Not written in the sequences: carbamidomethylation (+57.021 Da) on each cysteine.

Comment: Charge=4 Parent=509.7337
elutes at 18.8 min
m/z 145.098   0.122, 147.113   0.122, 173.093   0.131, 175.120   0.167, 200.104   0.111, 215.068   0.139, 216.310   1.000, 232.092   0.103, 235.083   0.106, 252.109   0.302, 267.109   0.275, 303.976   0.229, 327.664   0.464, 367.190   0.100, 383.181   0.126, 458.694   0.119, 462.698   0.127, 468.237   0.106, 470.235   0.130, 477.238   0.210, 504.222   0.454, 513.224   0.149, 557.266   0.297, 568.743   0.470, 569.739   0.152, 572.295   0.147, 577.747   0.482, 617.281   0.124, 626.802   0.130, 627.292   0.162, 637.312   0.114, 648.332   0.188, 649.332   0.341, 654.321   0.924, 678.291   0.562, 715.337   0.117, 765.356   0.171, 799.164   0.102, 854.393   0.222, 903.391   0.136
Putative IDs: {"NHPSHSTYTEVEPSGHEK": 0.99}
Mods: none; Monoisotopic mass: 2034.9031 Da; Precursor mass error: +1.2 ppm; Share of listed intensity explained: 48%; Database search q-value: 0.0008
Interpreted peaks: 147.11 [y1], 470.24 [y4], 557.27 [y5], 654.32 [y6], 327.66 [y6++], 252.11 [b2], 462.70 [b8++], 513.22 [b9++], 577.75 [b10++], 765.36 [y7-H2O], 383.18 [y7-H2O++], 235.08 [b2-NH3], 504.22 [b9-H2O++], 568.74 [b10-H2O++], 267.11 [internal HE]

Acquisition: The specimen is from Bos taurus. Sample details: material: testes parenchyma. The digest was prepared with trypsin. Precursors were fragmented using HCD; instrument: Q Exactive.